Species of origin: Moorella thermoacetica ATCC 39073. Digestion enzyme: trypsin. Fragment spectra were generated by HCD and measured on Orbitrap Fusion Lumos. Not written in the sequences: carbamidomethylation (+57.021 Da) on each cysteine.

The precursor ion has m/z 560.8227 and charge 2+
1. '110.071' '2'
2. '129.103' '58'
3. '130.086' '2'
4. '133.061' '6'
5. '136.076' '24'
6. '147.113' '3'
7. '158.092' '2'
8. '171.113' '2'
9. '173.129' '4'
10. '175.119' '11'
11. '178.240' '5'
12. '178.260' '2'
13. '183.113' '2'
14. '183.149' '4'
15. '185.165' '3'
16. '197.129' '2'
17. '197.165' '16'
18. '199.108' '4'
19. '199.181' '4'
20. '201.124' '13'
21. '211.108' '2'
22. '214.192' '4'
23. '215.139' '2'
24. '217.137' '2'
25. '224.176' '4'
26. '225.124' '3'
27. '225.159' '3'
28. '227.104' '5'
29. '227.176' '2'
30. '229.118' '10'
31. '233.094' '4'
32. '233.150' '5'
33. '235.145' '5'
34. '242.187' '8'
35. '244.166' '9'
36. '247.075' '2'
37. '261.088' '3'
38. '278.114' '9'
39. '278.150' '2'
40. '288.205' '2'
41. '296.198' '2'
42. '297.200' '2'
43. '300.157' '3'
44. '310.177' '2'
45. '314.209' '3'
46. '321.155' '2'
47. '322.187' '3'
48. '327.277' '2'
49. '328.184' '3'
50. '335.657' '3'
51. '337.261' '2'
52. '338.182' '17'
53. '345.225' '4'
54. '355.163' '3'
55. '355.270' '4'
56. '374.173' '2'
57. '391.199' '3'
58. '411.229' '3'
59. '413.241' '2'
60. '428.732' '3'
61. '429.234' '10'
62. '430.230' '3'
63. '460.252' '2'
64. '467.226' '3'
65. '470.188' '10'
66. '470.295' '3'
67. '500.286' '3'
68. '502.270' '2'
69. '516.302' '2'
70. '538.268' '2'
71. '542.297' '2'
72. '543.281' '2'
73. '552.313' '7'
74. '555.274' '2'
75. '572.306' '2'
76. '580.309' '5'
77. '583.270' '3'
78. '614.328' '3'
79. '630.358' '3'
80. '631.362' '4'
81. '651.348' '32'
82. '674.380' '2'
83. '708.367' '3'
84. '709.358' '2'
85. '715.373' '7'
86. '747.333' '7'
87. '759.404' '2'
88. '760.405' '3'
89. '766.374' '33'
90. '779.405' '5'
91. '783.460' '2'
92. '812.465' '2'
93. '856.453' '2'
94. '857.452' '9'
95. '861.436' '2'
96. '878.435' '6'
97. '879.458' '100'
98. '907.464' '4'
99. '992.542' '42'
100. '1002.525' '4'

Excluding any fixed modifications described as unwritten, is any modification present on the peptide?
No, there is none to report.

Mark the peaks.
ion	m/z
immonium Y	136.076
y1-17	158.092
y1	175.119
internal-IL-28	199.181
internal-LD-28	201.124
a2	214.192
b2-18	224.176
b2-17	225.159
internal-IL	227.176
internal-LD	229.118
b2	242.187
internal-LDA	300.157
y2-17	321.155
a3	327.277
b3-18	337.261
y2	338.182
b3	355.270
internal-ILDA	413.241
y3	467.226
b4	470.295
precursor-17^2+	552.313
y4	580.309
y5	651.348
y6	766.374
b7	783.460
y7	879.458
y8	992.542

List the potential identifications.
KILDALEYR
Probability: 99%

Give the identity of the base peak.
It is y7 at m/z 879.458: the last 7 residues (LDALEYR), charge 1+.

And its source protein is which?
Carbon monoxide dehydrogenase/acetyl-CoA synthase subunit beta (P27989), residues 644 to 652; the same sequence is also encoded elsewhere (other genes: 1).